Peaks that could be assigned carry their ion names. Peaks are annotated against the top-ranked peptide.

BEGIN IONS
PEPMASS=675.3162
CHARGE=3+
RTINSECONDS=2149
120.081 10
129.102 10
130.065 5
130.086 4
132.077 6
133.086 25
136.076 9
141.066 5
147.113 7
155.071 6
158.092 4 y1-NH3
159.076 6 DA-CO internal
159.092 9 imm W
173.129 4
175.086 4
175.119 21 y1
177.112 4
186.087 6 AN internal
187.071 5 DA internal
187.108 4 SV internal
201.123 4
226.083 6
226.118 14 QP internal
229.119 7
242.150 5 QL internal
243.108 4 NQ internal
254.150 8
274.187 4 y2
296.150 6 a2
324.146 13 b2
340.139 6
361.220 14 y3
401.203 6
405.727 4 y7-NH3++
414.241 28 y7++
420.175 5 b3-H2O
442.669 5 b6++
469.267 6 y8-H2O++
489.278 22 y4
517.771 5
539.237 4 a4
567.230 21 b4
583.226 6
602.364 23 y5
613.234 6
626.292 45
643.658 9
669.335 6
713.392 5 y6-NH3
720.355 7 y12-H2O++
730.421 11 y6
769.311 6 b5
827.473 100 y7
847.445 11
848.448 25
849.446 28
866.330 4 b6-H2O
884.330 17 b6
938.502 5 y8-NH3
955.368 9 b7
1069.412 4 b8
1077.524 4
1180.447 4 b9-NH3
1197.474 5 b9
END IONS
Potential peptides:
* HWNEW(ox)DANQPQLQSVR (65%)
* none of these (35%)
Neutral mass: 2022.927 Da

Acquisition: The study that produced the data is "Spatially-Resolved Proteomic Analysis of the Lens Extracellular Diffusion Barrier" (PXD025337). The sample under study is from Bos taurus. The study characterises proteins that may form the extracellular diffusion barrier in the bovine lens. Three regions of the lens cortex, defined by dye penetration, were isolated by laser capture microdissection. Soluble and insoluble protein fractions from each region were compared by quantitative proteomics. The sample: material: lens cortex (laser capture microdissected). The digestion used trypsin. Tandem mass spectra were obtained on Q Exactive Plus by means of HCD fragmentation.